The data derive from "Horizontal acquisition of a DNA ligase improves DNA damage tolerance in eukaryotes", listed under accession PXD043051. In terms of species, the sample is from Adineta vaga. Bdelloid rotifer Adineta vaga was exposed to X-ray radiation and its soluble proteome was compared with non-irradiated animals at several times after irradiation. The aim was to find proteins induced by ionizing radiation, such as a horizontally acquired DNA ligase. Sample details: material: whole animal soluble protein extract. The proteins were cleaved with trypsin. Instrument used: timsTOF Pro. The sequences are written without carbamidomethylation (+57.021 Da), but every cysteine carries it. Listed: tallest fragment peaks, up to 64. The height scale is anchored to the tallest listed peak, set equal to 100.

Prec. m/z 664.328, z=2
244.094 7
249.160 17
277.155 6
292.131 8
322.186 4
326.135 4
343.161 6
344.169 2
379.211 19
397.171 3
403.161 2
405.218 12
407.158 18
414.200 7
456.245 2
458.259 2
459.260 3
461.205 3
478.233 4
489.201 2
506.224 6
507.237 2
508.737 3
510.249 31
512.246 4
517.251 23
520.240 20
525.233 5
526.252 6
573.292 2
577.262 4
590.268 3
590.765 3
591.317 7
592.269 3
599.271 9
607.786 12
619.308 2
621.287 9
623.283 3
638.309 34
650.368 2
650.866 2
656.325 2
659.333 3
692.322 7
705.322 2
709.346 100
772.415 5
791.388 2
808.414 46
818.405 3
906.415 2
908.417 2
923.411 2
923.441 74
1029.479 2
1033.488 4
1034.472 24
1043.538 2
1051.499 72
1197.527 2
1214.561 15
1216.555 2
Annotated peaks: 244.094 internal QD, 249.160 a2, 277.155 b2, 292.131 internal YQ, 322.186 y2, 343.161 internal QDV, 379.211 y3, 405.218 b3, 407.158 internal YQD, 414.200 internal QDVA, 506.224 internal YQDV, 510.249 y4, 517.251 y9-H2O^2, 520.240 b4, 526.252 y9^2, 591.317 a5, 599.271 y10-NH3^2, 607.786 y10^2, 619.308 b5, 621.287 y5-NH3, 638.309 y5, 692.322 y6-NH3, 709.346 y6, 791.388 y7-NH3, 808.414 y7, 818.405 b7, 906.415 y8-NH3, 923.441 y8, 1033.488 y9-H2O, 1034.472 y9-NH3, 1051.499 y9, 1197.527 y10-NH3, 1214.561 y10
Candidates:
- IYQDVAQMGFR (prob. 0.99)
Modifications: none | Elemental formula: C59H90N16O17S | Backbone bonds with an ion: 9 of 10 | Observed mass: 1326.641 Da